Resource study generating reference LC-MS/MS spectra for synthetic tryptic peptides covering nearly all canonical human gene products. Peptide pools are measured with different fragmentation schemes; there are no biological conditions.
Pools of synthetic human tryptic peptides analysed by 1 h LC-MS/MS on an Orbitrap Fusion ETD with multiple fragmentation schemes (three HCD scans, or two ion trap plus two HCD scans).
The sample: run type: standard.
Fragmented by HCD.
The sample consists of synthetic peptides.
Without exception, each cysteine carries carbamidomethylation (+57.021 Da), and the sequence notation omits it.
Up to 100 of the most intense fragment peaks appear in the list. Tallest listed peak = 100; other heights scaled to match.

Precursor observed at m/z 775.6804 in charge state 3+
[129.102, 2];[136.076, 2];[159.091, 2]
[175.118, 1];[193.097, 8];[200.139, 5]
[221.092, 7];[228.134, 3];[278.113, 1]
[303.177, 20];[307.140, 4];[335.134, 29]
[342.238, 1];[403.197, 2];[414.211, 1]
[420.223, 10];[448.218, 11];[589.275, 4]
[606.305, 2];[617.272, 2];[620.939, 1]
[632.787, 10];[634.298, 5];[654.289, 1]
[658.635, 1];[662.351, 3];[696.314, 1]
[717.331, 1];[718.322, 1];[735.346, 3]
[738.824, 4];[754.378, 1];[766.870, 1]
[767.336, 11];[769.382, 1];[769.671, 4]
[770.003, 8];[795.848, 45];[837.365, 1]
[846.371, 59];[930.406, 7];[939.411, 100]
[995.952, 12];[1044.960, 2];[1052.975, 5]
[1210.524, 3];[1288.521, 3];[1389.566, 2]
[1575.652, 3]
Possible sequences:
1. GYNIWTGGPDACLRCWDQR 0.99
PTMs: only the fixed ones; Precursor error: -0.9 ppm; Share of listed intensity explained: 92%; Residues the ladder does not order: G1-Y2, P9-D10, A11-D17
Fragment assignments:
939.411 → y15++
846.371 → y14++
795.848 → y13++
335.134 → b3+
303.177 → y2+
995.952 → y16++
448.218 → b4+
767.336 → y12++
420.223 → a4+
632.787 → y9++
193.097 → a2+
770.003 → precursor-NH3+++
221.092 → b2+
930.406 → y15-H2O++
200.139 → internal NI-CO
634.298 → b5+
1052.975 → y17++
738.824 → y11++
769.671 → precursor-H2O+++
307.140 → a3+
228.134 → internal NI
735.346 → b6+
606.305 → a5+
136.076 → Y immonium
617.272 → b5-NH3+
159.091 → W immonium
717.331 → b6-H2O+
175.118 → y1+
278.113 → internal YN
414.211 → internal NIW
837.365 → y14-H2O++
718.322 → b6-NH3+